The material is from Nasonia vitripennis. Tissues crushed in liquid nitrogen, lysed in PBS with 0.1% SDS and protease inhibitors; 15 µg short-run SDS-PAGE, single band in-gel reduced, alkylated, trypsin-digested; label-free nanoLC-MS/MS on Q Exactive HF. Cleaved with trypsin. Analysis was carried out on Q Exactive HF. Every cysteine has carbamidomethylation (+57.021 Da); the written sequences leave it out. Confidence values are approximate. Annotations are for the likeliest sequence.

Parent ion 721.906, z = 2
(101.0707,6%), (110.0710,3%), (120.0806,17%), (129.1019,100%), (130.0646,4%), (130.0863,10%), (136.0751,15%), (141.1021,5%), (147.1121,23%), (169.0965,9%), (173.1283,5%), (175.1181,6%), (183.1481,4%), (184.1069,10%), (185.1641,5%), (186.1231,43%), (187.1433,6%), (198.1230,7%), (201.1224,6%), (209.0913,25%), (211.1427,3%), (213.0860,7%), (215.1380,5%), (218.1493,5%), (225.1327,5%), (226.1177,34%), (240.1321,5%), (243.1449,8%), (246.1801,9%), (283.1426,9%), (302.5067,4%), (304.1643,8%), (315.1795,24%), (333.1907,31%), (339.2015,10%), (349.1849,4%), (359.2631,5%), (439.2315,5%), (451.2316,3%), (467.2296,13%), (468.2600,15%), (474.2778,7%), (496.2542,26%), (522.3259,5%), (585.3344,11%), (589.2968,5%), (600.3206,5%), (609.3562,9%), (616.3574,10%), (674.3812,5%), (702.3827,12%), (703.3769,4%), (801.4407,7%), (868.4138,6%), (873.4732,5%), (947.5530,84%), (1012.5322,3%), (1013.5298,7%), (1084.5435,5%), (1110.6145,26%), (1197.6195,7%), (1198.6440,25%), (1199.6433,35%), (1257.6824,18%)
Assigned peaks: 147.1121: y1, 246.1801: y2, 359.2631: y3, 522.3259: y4, 609.3562: y5, 947.5530: y8, 474.2778: y8++, 1110.6145: y9, 1257.6824: y10, 186.1231: b2, 333.1907: b3, 496.2542: b4, 1084.5435: b9, 1197.6195: b10, 129.1019: y1-H2O, 130.0863: y1-NH3, 169.0965: b2-NH3, 315.1795: b3-H2O, 468.2600: a4, 173.1283: LS-CO internal, 198.1230: PQ-CO internal, 201.1224: LS internal, 226.1177: PQ internal, 339.2015: PQL internal, 439.2315: KFY internal, 589.2968: PQLSY internal, 702.3827: PQLSYL internal, 101.0707: immonium Q, 120.0806: immonium F, 136.0751: immonium Y
Ranked matches: {"GKFYPQLSYLVK": "99%"}
Modified residues: none
Explained intensity: 68%
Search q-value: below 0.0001
Source protein: Uncharacterized protein (A0A7M7Q0J5)
Location: 85-96
Taxon: Nasonia vitripennis
Observed mass: 1441.797 Da
Residues whose order the peaks leave open: G1-K2, P5-L7